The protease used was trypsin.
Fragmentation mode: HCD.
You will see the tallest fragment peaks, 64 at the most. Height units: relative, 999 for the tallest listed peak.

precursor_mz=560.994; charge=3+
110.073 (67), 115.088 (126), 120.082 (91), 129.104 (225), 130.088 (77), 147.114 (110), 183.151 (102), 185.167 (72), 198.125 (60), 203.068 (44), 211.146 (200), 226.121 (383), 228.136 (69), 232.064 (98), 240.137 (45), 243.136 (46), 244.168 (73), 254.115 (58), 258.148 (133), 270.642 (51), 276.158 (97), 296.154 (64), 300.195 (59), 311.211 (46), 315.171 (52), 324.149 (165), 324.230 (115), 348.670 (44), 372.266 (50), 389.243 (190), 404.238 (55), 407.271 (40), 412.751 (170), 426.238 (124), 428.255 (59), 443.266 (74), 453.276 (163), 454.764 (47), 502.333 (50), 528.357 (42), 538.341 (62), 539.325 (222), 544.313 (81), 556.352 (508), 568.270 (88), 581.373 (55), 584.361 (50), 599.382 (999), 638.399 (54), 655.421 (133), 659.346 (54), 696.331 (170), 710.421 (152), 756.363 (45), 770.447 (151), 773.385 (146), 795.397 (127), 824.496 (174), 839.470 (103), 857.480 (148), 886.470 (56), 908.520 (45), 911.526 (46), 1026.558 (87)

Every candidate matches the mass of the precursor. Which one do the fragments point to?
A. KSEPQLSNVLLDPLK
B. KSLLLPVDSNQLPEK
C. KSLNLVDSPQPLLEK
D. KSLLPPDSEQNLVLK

Result: C, KSLNLVDSPQPLLEK.

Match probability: 99%
Fragment matches: 129.104 y1-H2O; 130.088 y1-NH3; 147.114 y1; 183.151 internal PL-CO; 198.125 b2-H2O; 203.068 internal DS; 211.146 internal PL; 226.121 internal PQ; 228.136 internal LN; 243.136 internal LE; 258.148 y2-H2O; 276.158 y2; 300.195 y5^2; 311.211 b3-H2O; 315.171 internal SLN; 324.230 internal PLL; 389.243 y3; 404.238 y7-NH3^2; 412.751 y7^2; 426.238 b4-NH3; 428.255 internal SLNL; 443.266 b4; 453.276 internal PLLE; 502.333 y4; 528.357 a5; 538.341 b5-H2O; 539.325 b5-NH3; 556.352 b5; 581.373 y5-H2O; 599.382 y5; 638.399 b6-NH3; 655.421 b6; 710.421 y6-NH3; 770.447 b7; 824.496 y7; 839.470 b8-H2O; 857.480 b8; 911.526 y8; 1026.558 y9